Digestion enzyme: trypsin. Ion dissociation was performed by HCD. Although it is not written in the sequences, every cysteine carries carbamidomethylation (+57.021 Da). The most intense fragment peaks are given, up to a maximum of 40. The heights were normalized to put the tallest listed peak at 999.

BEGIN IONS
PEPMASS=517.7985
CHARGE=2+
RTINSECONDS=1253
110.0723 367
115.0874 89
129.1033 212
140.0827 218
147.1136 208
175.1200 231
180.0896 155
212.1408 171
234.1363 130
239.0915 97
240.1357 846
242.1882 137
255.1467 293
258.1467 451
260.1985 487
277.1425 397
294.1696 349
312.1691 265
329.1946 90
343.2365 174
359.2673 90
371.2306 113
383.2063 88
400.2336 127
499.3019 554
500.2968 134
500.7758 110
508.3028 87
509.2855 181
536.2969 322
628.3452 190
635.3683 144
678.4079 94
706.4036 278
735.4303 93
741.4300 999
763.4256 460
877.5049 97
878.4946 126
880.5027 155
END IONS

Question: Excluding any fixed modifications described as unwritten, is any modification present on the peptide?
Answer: Negative.

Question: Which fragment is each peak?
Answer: y7 (741.4300); y5 (499.3019); b7 (763.4256); b2-NH3 (277.1425); imm. H (110.0723); b2 (294.1696); b4 (536.2969); y2-NH3 (255.1467); b6 (706.4036); y3-NH3 (312.1691); y1 (175.1200); y6 (628.3452); p-NH3++ (509.2855); y8-NH3 (880.5027); b5 (635.3683); y4 (400.2336); a6 (678.4079); a7 (735.4303); y3 (329.1946); y4-NH3 (383.2063); a4 (508.3028)

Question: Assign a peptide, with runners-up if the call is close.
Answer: HRLEVAGPR [99%]